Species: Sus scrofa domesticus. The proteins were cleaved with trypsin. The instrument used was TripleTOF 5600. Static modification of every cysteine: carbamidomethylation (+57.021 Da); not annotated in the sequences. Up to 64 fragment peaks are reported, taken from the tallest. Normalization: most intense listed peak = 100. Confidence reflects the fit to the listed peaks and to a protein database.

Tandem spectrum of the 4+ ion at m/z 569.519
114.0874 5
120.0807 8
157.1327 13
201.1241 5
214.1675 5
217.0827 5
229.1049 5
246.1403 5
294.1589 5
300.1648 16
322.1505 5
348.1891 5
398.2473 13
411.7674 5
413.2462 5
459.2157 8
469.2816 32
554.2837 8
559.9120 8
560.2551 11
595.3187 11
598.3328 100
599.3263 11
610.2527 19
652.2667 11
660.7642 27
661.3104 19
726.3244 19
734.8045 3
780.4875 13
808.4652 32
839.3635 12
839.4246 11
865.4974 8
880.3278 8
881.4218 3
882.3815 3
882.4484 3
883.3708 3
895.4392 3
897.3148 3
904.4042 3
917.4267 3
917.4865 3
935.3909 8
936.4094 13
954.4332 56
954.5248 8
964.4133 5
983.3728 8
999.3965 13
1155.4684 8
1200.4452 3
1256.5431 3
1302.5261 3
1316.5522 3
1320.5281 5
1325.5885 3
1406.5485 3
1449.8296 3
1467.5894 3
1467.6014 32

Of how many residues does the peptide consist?
It contains 19 residues.

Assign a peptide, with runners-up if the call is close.
RGIAAEPLFTGYCNHEHRM[Oxidation]
Probability: 99%
Other possibilities: nothing close

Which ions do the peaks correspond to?
- imm(F), 120.0807
- y(2)+, 322.1505
- b(7)++, 348.1891
- b(4)+, 398.2473
- y(3)+, 459.2157
- b(5)+, 469.2816
- y(13)+++, 559.9120
- b(6)+, 598.3328
- y(10)++, 660.7642
- b(8)+, 808.4652
- y(6)+, 839.3635
- y(7)-CH4SO+, 935.3909
- y(7)+, 999.3965
- y(9)-CH4SO+, 1155.4684
- y(10)-H2O+, 1302.5261
- y(10)+, 1320.5281
- y(11)+, 1467.5894

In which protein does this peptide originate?
Beta-hexosaminidase subunit beta (HEXB, Q29548), residues 513 to 531.

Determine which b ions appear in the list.
b4, b5, b6, b7 and b8.

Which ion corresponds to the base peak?
The ion b(6)+ accounts for m/z 598.3328: the first 6 residues (RGIAAE), charge 1+.